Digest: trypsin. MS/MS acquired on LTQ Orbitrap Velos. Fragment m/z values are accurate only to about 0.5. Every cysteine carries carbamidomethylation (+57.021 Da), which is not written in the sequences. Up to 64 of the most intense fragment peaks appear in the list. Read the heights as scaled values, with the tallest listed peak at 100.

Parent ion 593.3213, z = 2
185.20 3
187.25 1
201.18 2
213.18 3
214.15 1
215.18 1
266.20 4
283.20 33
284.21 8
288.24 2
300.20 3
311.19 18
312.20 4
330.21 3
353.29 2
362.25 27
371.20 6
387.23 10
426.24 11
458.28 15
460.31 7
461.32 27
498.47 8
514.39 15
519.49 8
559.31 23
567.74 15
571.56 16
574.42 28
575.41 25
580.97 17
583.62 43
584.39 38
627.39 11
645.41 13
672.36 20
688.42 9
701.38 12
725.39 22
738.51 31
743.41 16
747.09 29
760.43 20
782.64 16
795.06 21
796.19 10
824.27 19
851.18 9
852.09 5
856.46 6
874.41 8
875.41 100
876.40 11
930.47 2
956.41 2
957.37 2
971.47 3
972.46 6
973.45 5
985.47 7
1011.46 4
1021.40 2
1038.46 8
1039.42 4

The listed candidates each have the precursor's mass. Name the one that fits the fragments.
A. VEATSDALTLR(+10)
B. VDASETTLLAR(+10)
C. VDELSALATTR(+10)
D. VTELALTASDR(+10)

D, i.e. VTELALTASDR(+10).

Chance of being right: 99%
Fragment matches:
185.20 → y1
201.18 → b2
283.20 → y2-NH3
300.20 → y2
330.21 → b3
387.23 → y3
426.24 → b4-NH3
458.28 → y4
514.39 → b5
559.31 → y5
627.39 → b6
672.36 → y6
725.39 → y7-H2O
743.41 → y7
856.46 → y8
985.47 → y9